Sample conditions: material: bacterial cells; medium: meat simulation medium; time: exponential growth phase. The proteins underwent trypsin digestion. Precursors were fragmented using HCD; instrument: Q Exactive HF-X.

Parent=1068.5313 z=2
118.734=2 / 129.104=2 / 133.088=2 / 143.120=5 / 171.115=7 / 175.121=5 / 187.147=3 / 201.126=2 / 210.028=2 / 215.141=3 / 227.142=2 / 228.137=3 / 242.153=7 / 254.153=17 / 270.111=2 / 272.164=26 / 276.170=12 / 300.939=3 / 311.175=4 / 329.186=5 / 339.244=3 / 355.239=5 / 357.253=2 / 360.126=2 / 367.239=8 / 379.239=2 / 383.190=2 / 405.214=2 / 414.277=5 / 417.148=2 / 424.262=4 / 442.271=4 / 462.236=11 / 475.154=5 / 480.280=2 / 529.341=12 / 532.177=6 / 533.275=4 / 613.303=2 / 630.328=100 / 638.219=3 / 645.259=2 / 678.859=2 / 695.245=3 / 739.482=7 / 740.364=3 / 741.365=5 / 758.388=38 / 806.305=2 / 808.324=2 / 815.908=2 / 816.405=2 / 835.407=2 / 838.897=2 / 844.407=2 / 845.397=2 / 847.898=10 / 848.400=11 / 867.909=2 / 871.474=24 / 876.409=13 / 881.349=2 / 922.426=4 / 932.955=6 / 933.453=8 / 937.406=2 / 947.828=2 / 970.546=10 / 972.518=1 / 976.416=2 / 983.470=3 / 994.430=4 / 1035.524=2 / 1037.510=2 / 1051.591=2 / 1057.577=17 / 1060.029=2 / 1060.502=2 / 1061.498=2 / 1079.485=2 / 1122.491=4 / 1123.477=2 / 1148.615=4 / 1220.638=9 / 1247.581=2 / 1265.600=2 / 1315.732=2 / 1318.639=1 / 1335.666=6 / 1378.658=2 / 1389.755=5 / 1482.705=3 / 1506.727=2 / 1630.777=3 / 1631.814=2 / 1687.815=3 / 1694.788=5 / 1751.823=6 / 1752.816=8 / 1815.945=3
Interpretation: GITLGPDM(+15.99)DYSVIQPAGETR (0.99)
Monoisotopic mass: 2135.0205 Da
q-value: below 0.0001
Neutral mass: 2135.048 Da
Order taken from the database: G1-I2, P6-D7
Fragment assignments: a2+ = 143.120, b2+ = 171.115, y1+ = 175.121, int. IT-CO = 187.147, int. IT = 215.141, int. IQ = 242.153, b3-H2O+ = 254.153, int. GPD = 270.111, b3+ = 272.164, y2+ = 276.170, int. PDM(+15.99) = 360.126, b4-H2O+ = 367.239, y3+ = 405.214, a5+ = 414.277, int. GPDM(+15.99) = 417.148, b5-H2O+ = 424.262, b5+ = 442.271, y4+ = 462.236, int. PDM(+15.99)D = 475.154, y5+ = 533.275, y6-NH3+ = 613.303, y6+ = 630.328, int. PDM(+15.99)DY = 638.219, y7-NH3+ = 741.365, y7+ = 758.388, y15-H2O++ = 838.897, y16-CH4SO++ = 844.407, y15++ = 847.898, y15++ iso1 = 848.400, y8+ = 871.474, y16++ = 876.409, y17++ = 932.955, y17++ iso1 = 933.453, y9+ = 970.546, y18++ = 983.470, y10+ = 1057.577, b10+ = 1079.485, y11+ = 1220.638, b12-H2O+ = 1247.581, y12-NH3+ = 1318.639, y12+ = 1335.666, y13+ = 1482.705, b14+ = 1506.727, y16-CH4SO+ = 1687.815, y15+ = 1694.788, y16+ = 1751.823, y16+ iso1 = 1752.816